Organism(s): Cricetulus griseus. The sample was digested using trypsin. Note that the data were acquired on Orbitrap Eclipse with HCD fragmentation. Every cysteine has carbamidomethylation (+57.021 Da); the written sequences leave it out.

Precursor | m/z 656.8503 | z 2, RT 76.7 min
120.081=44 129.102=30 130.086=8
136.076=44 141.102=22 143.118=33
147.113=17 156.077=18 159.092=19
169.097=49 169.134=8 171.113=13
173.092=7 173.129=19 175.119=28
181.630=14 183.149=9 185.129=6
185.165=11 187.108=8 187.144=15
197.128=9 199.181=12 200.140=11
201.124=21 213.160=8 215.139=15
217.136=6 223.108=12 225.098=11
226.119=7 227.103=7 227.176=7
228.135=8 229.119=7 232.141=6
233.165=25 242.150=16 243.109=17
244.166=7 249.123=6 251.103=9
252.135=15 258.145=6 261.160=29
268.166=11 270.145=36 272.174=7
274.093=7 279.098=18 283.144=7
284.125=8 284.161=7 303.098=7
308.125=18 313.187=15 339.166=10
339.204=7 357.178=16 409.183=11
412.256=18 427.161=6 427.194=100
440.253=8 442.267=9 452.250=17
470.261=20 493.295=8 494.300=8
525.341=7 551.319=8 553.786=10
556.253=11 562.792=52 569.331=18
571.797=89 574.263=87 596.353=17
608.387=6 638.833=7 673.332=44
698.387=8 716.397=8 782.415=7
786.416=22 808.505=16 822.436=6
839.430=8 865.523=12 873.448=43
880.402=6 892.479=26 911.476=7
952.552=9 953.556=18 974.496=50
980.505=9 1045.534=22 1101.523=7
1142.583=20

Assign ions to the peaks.
y1+ 156.077
y2+ 243.109
y4+ 427.194
y5+ 574.263
y6+ 673.332
y7+ 786.416
y8+ 873.448
y9+ 974.496
y10+ 1045.534
y11+ 1142.583
y11++ 571.797
b2+ 171.113
b3+ 268.166
b4+ 339.204
b5+ 440.253
y2-H2O+ 225.098
y4-H2O+ 409.183
y5-H2O+ 556.253
y11-H2O++ 562.792
a2+ 143.118
a5+ 412.256
int. PA-CO 141.102
int. PA 169.097
int. AT 173.092
int. SL-CO 173.129
int. LV-CO 185.165
int. SL 201.124
int. LV 213.160
int. PAT-H2O 252.135
int. PAT 270.145
int. PATS 357.178
int. PATSL 470.261
int. PATSLV 569.331
imm(F) 120.081

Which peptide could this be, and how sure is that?
1. GLPATSLVFPSSH (almost certain, 99%)